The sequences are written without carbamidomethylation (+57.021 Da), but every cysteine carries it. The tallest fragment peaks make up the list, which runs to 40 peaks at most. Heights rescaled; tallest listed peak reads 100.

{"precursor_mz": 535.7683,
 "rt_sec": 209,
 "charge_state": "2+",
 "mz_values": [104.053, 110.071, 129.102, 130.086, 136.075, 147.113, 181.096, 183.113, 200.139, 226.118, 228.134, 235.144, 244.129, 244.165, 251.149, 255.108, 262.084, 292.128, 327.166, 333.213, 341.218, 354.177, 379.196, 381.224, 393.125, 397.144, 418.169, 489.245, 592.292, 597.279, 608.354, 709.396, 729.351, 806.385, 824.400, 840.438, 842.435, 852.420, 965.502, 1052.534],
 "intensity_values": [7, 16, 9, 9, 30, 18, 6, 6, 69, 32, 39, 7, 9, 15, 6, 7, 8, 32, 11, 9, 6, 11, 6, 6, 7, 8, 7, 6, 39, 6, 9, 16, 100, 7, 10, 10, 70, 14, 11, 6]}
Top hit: ETMTNLHPK 90%
Modified residues: none
Elemental formula: C45H75N13O15S
Bond coverage: 6 of 8
Order taken from the database: E1-T2, N5-L6
Fragment assignments: imm M = 104.053, imm H = 110.071, y1-H2O = 129.102, y1-NH3 = 130.086, y1 = 147.113, y2 = 244.165, y3 = 381.224, y5 = 608.354, y6 = 709.396, y7 = 840.438

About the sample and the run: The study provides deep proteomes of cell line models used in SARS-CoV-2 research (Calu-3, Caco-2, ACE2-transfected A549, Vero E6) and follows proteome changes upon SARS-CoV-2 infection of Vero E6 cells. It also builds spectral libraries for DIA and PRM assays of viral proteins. Sample details: material: cells. Enzyme used for proteolysis: trypsin. The experiment used Orbitrap Fusion Lumos as its mass spectrometer.